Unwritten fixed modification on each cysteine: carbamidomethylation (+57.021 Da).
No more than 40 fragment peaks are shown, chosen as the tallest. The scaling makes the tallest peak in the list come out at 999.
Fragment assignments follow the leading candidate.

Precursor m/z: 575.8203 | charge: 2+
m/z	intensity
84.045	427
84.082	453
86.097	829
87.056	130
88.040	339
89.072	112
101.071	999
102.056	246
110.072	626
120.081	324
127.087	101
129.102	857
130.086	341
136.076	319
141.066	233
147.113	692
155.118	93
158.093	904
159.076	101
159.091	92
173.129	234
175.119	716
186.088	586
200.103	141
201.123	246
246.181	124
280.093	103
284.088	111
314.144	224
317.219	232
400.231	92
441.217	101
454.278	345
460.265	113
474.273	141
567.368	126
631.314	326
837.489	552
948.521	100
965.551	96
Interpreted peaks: 101.071: imm. Q, 158.093: a2+, 129.102: y1-H2O+, 86.097: imm. L/I, 147.113: y1+, 110.072: imm. H, 186.088: b2+, 837.489: y8+, 84.082: imm. K-NH3, 84.045: imm. Q-NH3, 454.278: y4+, 130.086: y1-NH3+, 317.219: y3+, 314.144: b3+, 200.103: int AQ, 87.056: a1+, 567.368: y5+, 246.181: y2+, 948.521: y9-NH3+, 965.551: y9+
Ranking:
#1 NAQGNVLHAVK [high]
PTMs: none | Formula: C49H83N17O15 | Calculated mass: 1149.6255 Da | Precursor mass error: +0.5 ppm | Share of listed intensity explained: 68% | Bonds covered: 7 of 10 | Organism: Myxococcus xanthus | Order not fixed by the main ion series: N1-A2, G4-V6

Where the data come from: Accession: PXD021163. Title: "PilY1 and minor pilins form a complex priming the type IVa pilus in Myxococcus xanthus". Sample from Myxococcus xanthus DK 1622. The sample: strain: DK1622 derivative. Protein digestion was performed with trypsin. Instrument used: Q Exactive.